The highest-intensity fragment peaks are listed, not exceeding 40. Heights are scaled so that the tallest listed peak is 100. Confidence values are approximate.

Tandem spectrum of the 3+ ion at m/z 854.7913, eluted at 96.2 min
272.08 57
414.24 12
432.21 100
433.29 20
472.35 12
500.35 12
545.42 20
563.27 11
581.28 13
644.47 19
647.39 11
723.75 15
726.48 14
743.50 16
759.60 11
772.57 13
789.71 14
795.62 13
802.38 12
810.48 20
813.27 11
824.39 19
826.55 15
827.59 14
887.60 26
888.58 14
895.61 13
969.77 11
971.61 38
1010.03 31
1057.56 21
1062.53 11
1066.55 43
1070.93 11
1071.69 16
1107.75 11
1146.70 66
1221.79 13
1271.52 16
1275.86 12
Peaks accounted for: y2 = 272.08, y3-H2O = 414.24, y3 = 432.21, y3 isotope = 433.29, y4 = 545.42, y5 or b6 = 644.47, b7-NH3 = 726.48, b7 = 743.50, y6 = 759.60, y7 = 887.60, y7 isotope = 888.58, b9 = 971.61, b18^2 = 1010.03, b19^2 = 1066.55
Top candidate: QTVTTLVN[+0.9840]LVETYLVQDVLC[+57.0215]PR, probability 0.45; else QTVTTLVNLVETYLVQDVLC[+57.0215]PR isolated at M+1, probability 0.35; else Q[+0.9840]TVTTLVNLVETYLVQDVLC[+57.0215]PR, probability 0.05; else another sequence or form, probability 0.15
Protein: Uncharacterized protein (LOC114117619, A0AC11D390); Protein positions: 278-299; Observed mass: 2561.352 Da

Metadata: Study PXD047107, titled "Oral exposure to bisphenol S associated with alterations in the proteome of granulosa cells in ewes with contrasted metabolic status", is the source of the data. The sample material stems from Ovis aries. Conditions of this sample: strain: Ile-de-France; material: granulosa cells from preovulatory follicles; fraction: gel band 3. Protein cleavage by trypsin. Spectra were acquired on LTQ Orbitrap Velos. Low-resolution MS/MS; allow 0.5 m/z on fragment masses.